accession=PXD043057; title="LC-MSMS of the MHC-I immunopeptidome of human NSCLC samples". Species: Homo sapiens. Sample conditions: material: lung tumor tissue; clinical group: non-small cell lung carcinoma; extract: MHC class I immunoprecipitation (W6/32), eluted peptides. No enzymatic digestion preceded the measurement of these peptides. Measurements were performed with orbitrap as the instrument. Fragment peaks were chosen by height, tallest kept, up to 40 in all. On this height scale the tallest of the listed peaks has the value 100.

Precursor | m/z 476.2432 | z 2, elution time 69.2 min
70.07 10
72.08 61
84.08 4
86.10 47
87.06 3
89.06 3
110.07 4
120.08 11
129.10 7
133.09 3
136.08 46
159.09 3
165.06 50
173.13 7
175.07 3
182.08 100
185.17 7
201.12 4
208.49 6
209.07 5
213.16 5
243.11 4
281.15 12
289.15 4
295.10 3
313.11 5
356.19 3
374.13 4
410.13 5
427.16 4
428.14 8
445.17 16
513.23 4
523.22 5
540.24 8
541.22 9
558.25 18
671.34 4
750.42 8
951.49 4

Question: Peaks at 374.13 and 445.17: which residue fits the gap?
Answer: The distance between the peaks is 71.04, which fits the residue mass of alanine (A), 71.04.

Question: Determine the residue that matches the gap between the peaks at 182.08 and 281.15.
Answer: For a gap of 99.07, the match is valine (V), with residue mass 99.07.

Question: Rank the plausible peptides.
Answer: DSNGAILVY, probability 99%

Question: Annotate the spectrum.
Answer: 72.08 Imm-V; 86.10 Imm-L/I; 87.06 Imm-N; 136.08 Imm-Y; 175.07 a2; 182.08 y1; 185.17 int(LV-CO); 213.16 int(LV); 243.11 int(NGA); 281.15 y2; 356.19 int(NGAI); 374.13 b4; 427.16 b5-H2O; 428.14 b5-NH3; 445.17 b5; 540.24 b6-H2O; 541.22 b6-NH3; 558.25 b6; 671.34 b7

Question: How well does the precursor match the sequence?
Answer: Calculated m/z 476.2427 implies an error of +1.0 ppm.

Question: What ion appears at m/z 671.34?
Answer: m/z 671.34 is assigned as b7, that is, the first 7 residues (DSNGAIL), charge 1+.